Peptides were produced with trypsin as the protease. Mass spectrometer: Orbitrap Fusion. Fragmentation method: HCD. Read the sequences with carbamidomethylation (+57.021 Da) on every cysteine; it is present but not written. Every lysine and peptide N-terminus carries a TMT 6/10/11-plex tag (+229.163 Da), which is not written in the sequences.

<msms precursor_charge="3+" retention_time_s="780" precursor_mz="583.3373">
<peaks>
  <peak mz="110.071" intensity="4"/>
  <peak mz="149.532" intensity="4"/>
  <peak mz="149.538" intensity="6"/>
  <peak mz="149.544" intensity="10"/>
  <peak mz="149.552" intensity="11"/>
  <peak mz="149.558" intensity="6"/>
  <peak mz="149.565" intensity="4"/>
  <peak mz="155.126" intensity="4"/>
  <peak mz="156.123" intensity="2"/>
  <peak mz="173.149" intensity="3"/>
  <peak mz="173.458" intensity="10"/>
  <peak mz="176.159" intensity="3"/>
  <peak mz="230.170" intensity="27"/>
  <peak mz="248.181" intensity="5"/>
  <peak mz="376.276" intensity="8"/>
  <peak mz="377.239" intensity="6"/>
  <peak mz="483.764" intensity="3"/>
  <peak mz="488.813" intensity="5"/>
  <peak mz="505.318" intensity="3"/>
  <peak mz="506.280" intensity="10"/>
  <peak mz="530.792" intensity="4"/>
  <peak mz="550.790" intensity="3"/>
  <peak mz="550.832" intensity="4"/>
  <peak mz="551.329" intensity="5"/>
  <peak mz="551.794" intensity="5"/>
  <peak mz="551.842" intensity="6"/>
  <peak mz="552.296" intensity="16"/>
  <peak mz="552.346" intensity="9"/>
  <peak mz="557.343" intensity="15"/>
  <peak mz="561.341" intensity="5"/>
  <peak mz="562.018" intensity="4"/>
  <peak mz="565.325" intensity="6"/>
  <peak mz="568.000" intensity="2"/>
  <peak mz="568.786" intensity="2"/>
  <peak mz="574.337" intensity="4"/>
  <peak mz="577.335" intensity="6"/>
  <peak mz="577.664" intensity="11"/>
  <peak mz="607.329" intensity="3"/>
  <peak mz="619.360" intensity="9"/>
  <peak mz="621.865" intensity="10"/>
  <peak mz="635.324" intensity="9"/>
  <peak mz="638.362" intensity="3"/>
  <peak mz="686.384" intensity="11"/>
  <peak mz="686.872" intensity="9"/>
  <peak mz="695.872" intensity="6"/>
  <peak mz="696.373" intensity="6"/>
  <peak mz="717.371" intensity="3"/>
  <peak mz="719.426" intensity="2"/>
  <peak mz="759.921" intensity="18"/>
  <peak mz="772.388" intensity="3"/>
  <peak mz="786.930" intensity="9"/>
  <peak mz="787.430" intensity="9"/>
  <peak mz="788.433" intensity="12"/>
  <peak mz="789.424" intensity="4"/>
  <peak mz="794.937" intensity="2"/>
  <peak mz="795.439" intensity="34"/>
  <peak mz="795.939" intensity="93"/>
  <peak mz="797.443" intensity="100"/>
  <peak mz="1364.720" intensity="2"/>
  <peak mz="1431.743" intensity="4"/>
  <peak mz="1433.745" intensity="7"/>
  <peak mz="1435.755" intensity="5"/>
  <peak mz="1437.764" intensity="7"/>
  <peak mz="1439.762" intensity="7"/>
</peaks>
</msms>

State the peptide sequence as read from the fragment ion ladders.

For precursor m/z 583.3373 and charge 3+: neutral mass 1746.990 Da.

y ladder as read from the C-terminus, with water plus a proton (19.018) as the base:
y1 376.276: +357.258 = K(+229.16)
y2 505.318: +129.042 = E
y3 619.360: +114.042 = N
From the last y ion up to MH+: 1128.64 = an unassigned stretch

b series, N-terminal end first, starting from the mass of a proton (1.007):
b1 377.239: +376.232 = F with the terminal +229.16
b2 506.280: +129.041 = E
b3 635.324: +129.044 = E
b4 772.388: +137.064 = H

Given the precursor mass, the b ion at 772.388 and the y ion at 619.360 break bonds that are 357.26 apart: K(+229.16)

Calculated mass 1746.987 Da; matched peptide FEEHKNEK.

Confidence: high
Identified fragments: 230.170: cleaved tag | 557.343: y5++ | 686.384: y7++ | 577.664: precursor-NH3+++ | 621.865: y6++ | 506.280: b2 | 635.324: b3 | 686.872: b7++ | 619.360: y3 | 376.276: y1 | 565.325: b5++ | 577.335: precursor-H2O+++ | 377.239: b1 | 488.813: y4++ | 110.071: immonium H | 772.388: b4 | 505.318: y2 | 607.329: a3